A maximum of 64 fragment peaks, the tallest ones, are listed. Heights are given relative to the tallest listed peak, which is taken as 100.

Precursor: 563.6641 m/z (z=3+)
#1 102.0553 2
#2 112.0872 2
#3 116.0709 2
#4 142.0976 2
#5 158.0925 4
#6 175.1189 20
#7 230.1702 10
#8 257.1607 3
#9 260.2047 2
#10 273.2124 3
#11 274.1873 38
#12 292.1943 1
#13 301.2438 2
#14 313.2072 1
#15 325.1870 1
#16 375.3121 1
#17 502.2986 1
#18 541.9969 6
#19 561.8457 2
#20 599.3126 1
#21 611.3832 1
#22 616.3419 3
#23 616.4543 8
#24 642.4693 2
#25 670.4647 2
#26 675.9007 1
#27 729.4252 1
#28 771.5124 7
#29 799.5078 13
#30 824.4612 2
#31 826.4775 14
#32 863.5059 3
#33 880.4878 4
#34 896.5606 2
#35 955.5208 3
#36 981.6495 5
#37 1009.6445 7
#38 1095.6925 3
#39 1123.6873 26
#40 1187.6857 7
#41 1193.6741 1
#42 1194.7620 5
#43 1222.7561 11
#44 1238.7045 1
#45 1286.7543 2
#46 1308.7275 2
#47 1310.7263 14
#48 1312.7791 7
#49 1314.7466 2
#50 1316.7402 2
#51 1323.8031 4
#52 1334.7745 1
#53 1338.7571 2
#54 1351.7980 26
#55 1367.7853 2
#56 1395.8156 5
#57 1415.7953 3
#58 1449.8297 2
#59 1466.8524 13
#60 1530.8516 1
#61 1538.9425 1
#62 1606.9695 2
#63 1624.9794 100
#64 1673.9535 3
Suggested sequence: (tmt)-M(ox)K(tmt)EPLNVEVR
Match confidence: confident, 99%
Mods: a TMT 6/10/11-plex tag on the N-terminus, oxidation on M1 and a TMT 6/10/11-plex tag on K2
Molecular formula: C68[13C]8H131N17[15N]2O21S
Order not fixed by the main ion series: none
Assignments:
102.0553  immonium E
112.0872  immonium R-NH3
158.0925  y1-NH3
175.1189  y1
230.1702  intact tag
257.1607  y2-NH3
274.1873  y2
325.1870  int. PLN
502.2986  y4
599.3126  y5-NH3
616.3419  y5
670.4647  b2-CH4SO
729.4252  y6
799.5078  b3-CH4SO
826.4775  y7
863.5059  b3
896.5606  b4-CH4SO
955.5208  y8
1009.6445  b5-CH4SO
1123.6873  b6-CH4SO
1187.6857  b6
1222.7561  b7-CH4SO
1286.7543  b7
1312.7791  y9
1351.7980  b8-CH4SO
1415.7953  b8

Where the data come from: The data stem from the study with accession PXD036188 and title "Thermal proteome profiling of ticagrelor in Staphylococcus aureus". The sample material stems from Staphylococcus aureus. Recorded for this sample: tmt mix: ticagrelor doses and temperatures (2D thermal proteome profiling). Cleaved with trypsin. The measurements were made on Q Exactive.